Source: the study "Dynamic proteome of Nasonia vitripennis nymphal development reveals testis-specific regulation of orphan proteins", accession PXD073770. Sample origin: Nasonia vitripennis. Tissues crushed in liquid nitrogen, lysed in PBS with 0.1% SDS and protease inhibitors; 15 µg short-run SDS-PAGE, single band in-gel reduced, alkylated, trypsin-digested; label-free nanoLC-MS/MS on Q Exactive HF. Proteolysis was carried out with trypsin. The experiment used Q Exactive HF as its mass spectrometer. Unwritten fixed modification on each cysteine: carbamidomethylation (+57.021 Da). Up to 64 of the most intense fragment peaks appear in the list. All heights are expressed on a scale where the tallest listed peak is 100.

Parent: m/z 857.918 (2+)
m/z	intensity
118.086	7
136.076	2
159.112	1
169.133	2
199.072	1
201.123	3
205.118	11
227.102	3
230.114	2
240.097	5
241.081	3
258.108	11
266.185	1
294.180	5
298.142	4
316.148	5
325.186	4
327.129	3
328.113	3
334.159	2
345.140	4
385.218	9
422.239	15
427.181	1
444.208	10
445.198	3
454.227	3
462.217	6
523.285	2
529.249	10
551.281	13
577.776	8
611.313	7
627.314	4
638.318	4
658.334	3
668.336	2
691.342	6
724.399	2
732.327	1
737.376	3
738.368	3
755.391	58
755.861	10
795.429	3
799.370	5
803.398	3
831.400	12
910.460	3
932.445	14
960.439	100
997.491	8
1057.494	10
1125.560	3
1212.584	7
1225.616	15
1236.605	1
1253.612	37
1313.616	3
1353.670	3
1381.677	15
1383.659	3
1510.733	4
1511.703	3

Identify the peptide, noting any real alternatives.
VERPEGYEPPVQESV
Match confidence: high, 99%

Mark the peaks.
mz,ion
118.086,y1+
136.076,immonium Y
201.123,a2+
205.118,y2+
227.102,int(PE)
230.114,int(QE-CO)
240.097,int(QE-H2O)
258.108,int(QE)
294.180,int(PPV)
316.148,y3-H2O+
325.186,int(PVQ)
327.129,int(QES-H2O)
334.159,y3+
345.140,int(QES)
385.218,b3+
422.239,int(PPVQ)
444.208,y4-H2O+
454.227,int(PVQE)
462.217,y4+
529.249,b9++
551.281,int(PPVQE)
577.776,b10++
611.313,b5+
627.314,b11++
658.334,y6+
668.336,b6+
691.342,b12++
737.376,y7-H2O+
738.368,y7-NH3+
755.391,y7+
755.861,b13++
799.370,b14++
803.398,a7+
831.400,b7+
932.445,a8+
960.439,b8+
1057.494,b9+
1225.616,a11+
1253.612,b11+
1353.670,a12+
1381.677,b12+

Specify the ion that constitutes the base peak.
That's b8+ at m/z 960.439, in other words the first 8 residues (VERPEGYE), charge 1+.